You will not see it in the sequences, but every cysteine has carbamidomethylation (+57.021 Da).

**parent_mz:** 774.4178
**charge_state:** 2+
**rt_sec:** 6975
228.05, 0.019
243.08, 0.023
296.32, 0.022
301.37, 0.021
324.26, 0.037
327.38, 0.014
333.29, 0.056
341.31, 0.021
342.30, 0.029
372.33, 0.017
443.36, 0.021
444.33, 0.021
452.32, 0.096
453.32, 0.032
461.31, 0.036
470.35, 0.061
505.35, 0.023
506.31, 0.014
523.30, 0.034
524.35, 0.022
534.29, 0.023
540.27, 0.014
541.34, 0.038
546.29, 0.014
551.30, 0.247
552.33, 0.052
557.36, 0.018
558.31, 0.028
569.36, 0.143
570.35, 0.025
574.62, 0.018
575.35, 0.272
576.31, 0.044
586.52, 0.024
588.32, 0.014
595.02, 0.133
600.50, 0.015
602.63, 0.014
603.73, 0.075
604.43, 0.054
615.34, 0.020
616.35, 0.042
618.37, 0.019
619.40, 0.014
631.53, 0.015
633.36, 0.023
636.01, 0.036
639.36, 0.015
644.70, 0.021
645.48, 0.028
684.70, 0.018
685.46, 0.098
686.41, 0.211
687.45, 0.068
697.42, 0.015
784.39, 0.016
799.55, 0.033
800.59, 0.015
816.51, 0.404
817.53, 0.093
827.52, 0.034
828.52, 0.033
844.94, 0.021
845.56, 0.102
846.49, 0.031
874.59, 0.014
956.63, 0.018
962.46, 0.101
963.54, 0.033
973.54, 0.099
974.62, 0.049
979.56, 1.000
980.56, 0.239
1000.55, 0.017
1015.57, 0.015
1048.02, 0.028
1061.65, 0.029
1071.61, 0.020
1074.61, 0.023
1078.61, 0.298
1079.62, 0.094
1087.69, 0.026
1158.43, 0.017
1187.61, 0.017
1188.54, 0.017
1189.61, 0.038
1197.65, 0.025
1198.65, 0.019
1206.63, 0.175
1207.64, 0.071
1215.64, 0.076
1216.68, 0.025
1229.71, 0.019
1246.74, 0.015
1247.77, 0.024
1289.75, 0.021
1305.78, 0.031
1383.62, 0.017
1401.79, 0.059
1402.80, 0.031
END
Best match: ELVQVYLQNQWK
Certainty: very high, 99%
PTMs: none | Elemental formula: C72H110N18O20 | Theoretical neutral mass: 1546.8144 Da | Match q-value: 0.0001 | Observed mass: 1546.821 Da | Residues whose order the peaks leave open: E1-L2, W11-K12
Peak identities:
333.29: y2
461.31: y3
575.35: y4
816.51: y6
979.56: y7
1078.61: y8
1206.63: y9
1305.78: y10
243.08: b2
342.30: b3
470.35: b4
569.36: b5
845.56: b7
973.54: b8
1087.69: b9
1215.64: b10
443.36: y3-18
558.31: y4-17
685.46: y5-18
686.41: y5-17
799.55: y6-17
962.46: y7-17
1061.65: y8-17
1189.61: y9-17
324.26: b3-18
452.32: b4-18
551.30: b5-18
827.52: b7-18
1197.65: b10-18
541.34: a5
570.35: b5 isotope
576.31: y4 isotope
687.45: y5-17 isotope
800.59: y6-17 isotope
817.53: y6 isotope
846.49: b7 isotope
963.54: y7-17 isotope
974.62: b8 isotope
980.56: y7 isotope
1079.62: y8 isotope
1207.64: y9 isotope
1216.68: b10 isotope

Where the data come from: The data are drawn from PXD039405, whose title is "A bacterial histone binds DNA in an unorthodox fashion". Sample conditions: organism: Bdellovibrio bacteriovorus; material: cells; extract: sucrose gradient top fraction (soluble cytosolic proteins); method: LTQ Orbitrap Velos, CID, 120 min stepped gradient. Enzyme used for proteolysis: trypsin. Fragmentation by CID. Fragment masses are of low resolution, good to about 0.5 m/z.